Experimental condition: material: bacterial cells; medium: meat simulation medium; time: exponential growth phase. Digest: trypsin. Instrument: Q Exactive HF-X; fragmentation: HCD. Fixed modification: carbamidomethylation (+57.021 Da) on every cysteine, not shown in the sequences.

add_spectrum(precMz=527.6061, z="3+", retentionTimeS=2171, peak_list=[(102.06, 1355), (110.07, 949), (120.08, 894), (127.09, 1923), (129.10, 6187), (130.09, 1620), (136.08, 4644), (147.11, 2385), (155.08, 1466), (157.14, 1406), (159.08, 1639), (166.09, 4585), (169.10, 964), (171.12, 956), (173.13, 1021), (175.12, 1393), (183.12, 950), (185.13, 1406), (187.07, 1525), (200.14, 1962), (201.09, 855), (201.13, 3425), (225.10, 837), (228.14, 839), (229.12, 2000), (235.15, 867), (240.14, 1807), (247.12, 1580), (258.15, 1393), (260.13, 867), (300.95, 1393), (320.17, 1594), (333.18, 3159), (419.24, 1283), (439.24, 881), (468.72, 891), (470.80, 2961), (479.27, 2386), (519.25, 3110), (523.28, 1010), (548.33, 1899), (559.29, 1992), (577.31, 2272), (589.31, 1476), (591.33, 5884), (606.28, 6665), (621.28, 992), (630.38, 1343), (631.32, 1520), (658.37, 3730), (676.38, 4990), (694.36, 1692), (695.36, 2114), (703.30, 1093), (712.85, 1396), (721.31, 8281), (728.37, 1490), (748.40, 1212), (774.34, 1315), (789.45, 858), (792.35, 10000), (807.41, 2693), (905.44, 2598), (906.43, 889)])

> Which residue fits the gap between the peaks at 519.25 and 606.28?
The residue mass of serine (S) is 87.03, which matches the gap of 87.03.

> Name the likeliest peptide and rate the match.
EKGVYVLADSGEGEK
Conf.: 0.99

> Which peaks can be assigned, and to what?
a1+ 102.06, y1-H2O+ 129.10, y1-NH3+ 130.09, immonium Y 136.08, y1+ 147.11, int(LA-CO) 157.14, int(AD-CO) 159.08, int(LA) 185.13, int(AD) 187.07, b2-H2O+ 240.14, b2+ 258.15, y5++ 260.13, int(GVY) 320.17, y3+ 333.18, int(GVYV) 419.24, y5+ 519.25, b5-H2O+ 559.29, b5+ 577.31, y6+ 606.28, b6-H2O+ 658.37, b6+ 676.38, y7-H2O+ 703.30, y7+ 721.31, y8-H2O+ 774.34, y8+ 792.35, y9+ 905.44

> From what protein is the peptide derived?
Enolase (eno, A0A1D2K5L8, Brochothrix thermosphacta), residues 252 to 266.

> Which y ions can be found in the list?
y1, y3, y5, y6, y7, y8 and y9.